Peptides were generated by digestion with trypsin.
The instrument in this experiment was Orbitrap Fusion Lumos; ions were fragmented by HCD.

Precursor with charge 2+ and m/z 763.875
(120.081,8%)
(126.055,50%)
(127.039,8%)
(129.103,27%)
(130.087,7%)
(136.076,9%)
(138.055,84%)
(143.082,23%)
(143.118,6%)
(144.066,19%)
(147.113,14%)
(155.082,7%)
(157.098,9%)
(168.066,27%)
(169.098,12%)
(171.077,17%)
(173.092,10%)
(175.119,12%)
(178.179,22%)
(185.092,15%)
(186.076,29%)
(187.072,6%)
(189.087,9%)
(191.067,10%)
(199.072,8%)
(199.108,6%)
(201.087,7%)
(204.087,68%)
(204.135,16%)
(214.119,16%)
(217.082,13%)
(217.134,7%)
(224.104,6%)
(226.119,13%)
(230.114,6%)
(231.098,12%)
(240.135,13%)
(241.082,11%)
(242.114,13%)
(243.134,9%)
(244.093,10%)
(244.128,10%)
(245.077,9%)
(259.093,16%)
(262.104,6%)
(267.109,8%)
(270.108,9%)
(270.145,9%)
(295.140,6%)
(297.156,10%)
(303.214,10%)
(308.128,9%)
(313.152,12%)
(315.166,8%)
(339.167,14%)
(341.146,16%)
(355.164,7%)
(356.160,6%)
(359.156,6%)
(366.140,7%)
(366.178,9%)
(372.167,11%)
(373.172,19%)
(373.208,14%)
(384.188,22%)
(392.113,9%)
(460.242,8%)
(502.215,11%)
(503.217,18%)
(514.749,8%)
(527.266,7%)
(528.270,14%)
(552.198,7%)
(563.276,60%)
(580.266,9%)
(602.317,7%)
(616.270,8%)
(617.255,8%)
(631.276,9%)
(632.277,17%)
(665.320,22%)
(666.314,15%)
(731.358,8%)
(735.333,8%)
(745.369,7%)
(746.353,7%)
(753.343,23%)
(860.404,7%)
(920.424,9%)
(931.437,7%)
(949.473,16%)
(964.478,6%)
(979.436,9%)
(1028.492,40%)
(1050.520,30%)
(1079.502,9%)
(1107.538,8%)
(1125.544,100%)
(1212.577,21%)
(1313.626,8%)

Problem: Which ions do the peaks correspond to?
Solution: 147.113 y1 +K | 373.208 y3 +PE | 460.242 y4 +S | 602.317 y6 +AA | 731.358 y7 +E | 860.404 y8 +E | 931.437 y9 +A | 1028.492 y10 +P | 514.749 y10^2+ | 1125.544 y11 +P | 563.276 y11^2+ | 1212.577 y12 +S | 1313.626 y13 +T | 143.082 b2 +AA | 214.119 b3 +A | 315.166 b4 +T | 129.103 y1-H2O | 130.087 y1-NH3 | 1107.538 y11-H2O | 297.156 b4-H2O | 384.188 b5-H2O | 226.119 AAT-H2O internal | 230.114 AAS internal | 244.128 AAT internal | 359.156 EAAS internal

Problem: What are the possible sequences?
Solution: AAATSPPAEEAASPEK, 0.99

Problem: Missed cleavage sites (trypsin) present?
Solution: Missed sites: 0.

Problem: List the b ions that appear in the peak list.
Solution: b2, b3 and b4.

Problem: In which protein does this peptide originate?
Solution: Neurofilament heavy polypeptide (Nefh, P19246, Mus musculus), residues 496 to 511.